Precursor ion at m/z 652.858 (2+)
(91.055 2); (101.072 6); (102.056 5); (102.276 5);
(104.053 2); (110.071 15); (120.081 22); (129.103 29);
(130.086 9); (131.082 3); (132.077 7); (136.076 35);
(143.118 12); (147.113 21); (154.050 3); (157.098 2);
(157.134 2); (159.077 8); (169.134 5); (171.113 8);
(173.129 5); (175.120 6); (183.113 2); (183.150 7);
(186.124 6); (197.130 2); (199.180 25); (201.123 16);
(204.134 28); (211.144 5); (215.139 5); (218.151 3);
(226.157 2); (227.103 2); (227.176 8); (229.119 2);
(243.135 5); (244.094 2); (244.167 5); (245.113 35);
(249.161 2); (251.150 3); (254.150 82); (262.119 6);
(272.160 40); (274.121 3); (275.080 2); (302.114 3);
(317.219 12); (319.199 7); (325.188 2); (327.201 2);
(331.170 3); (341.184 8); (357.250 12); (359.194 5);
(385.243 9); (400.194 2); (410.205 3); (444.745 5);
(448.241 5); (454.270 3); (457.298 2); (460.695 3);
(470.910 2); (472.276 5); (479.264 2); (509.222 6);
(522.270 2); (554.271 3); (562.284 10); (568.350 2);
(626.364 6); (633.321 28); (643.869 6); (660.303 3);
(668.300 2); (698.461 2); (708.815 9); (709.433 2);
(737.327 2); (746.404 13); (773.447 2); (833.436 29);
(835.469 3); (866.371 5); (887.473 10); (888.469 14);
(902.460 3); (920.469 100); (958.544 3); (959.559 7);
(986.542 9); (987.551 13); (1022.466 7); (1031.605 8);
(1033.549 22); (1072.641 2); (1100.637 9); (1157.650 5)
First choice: ASLISSLANETAK, probability 0.99
Mods: none
Formula: C55H97N15O21
Calculated mass: 1303.6983 Da
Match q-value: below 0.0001
Source protein: BRO1 domain-containing protein (NEMVEDRAFT_v1g183877, A7RZU6)
Residues: 207-219
Protein's organism: Nematostella vectensis
Precursor neutral mass: 1303.701 Da
Stretches of unproven order: A1-S2
Explained peaks: y9 (920.469), b3-18 (254.150), b3 (272.160), y1-18 (129.103), y8 (833.436), y6 (633.321), internal LI-28 (199.180), y10 (1033.549), y1 (147.113), y2-17 (201.123), y7 (746.404), a4 (357.250), y5 (562.284), b4 (385.243), y1-17 (130.086), internal LI (227.176), b2 (159.077), y3 (319.199), b5 (472.276), a3 (244.167), internal SSLA (359.194), immonium E (102.056), y4 (448.241), b5-18 (454.270), y9-18 (902.460), y2 (218.151), a2 (131.082), internal NE (244.094)
Looks chimeric with: RQDIIFNVIGK (2+, m/z 651.88): y2 (204.134), y3 (317.219), b3 (400.194), b5 (626.364), b7 (887.473), b8 (986.542)

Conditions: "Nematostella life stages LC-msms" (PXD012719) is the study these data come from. This sample is of Nematostella vectensis origin. Enzymatic digestion was performed using trypsin. The mass spectrometer used was Q Exactive, with HCD as the fragmentation method.